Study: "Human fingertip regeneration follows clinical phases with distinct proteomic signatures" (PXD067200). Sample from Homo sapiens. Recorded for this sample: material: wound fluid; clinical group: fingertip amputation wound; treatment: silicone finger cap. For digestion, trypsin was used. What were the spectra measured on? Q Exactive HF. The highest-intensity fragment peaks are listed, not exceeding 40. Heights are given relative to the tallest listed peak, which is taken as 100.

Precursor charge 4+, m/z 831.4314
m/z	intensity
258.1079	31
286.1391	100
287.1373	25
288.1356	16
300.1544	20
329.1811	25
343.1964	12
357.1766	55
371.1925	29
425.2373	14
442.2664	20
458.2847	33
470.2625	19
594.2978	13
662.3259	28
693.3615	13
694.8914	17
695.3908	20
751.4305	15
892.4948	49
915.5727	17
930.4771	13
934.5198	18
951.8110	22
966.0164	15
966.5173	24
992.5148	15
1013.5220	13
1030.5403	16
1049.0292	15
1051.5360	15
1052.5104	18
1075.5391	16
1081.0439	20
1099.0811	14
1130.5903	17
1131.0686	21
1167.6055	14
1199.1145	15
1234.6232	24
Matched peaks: 966.02 y17++, 1081.04 y19++, 1130.59 y20++, 1199.11 y21++, 1234.62 y22++, 951.81 y26+++, 1051.54 y29+++, 286.14 b3+, 357.18 b4+, 470.26 b5+, 329.18 a4+, 442.27 a5+, 258.11 int ADA, 287.14 int TNA, 300.15 int DAL, 343.20 int ALSA, 371.19 int ADAL, 966.52 y17++ 13C
Candidate peptides:
1. VADALTNAVAHVDDMPNALSALSDLHAHK(+57.02)LR (prob. 0.10)
2. VADALTNAVAHVDDMPNALSALSDLH(+57.02)AHKLR (prob. 0.10)
3. VADALTNAVAHVDDMPNALSALSDLHAH(+57.02)KLR (prob. 0.10)
The fragments leave the site open.
Observed mass: 3321.696 Da